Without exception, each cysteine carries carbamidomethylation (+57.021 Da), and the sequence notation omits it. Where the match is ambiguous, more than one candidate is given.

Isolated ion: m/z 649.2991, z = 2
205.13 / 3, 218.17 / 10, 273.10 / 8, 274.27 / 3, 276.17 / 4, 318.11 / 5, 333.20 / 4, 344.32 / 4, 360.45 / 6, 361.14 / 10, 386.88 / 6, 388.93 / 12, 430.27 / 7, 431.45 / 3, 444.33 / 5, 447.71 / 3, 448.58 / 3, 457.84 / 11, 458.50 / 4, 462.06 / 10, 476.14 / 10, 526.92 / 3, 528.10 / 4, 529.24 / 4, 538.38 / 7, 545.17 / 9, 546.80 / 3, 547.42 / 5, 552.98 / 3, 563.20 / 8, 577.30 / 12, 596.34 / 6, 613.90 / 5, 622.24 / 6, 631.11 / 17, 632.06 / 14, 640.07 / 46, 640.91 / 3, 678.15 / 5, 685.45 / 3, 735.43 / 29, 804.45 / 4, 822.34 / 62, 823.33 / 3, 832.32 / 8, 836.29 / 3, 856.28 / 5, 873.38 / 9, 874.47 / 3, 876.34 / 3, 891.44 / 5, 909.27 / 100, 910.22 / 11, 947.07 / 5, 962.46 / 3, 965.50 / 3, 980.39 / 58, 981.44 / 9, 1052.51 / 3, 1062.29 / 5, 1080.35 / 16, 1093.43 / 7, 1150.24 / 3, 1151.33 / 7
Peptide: FGLASSSADEDAK (confident)
Modified residues: none; Chemical formula: C54H84N14O23; Matched intensity: 73%; Bond coverage: 10 of 12; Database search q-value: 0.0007
What each peak is: 205.13 is b2; 218.17 is y2; 318.11 is b3; 333.20 is y3; 361.14 is a4; 388.93 is b4; 462.06 is y4; 476.14 is b5; 545.17 is b6-H2O; 563.20 is b6; 577.30 is y5; 622.24 is a7; 631.11 is y6-NH3; 640.07 is p-H2O++; 735.43 is y7; 822.34 is y8; 823.33 is y8 isotope; 836.29 is b9; 909.27 is y9; 910.22 is y9 isotope; 962.46 is y10-H2O; 965.50 is b10; 980.39 is y10; 981.44 is y10 isotope; 1062.29 is b11-H2O; 1080.35 is b11; 1093.43 is y11; 1151.33 is b12

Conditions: The sample was sourced from Oryza sativa. Tryptic digests of cultured rice cell proteins, optionally fractionated by SCX or IEF; nanoLC-MS/MS on an LTQ Orbitrap hybrid ion trap-orbitrap. The sample: material: undifferentiated cultured cells; extract: tryptic digest; fraction: SCX flow-through. Protein digestion was performed with trypsin. Fragmentation: CID; instrument: LTQ Orbitrap. Low-resolution MS/MS; allow 0.5 m/z on fragment masses.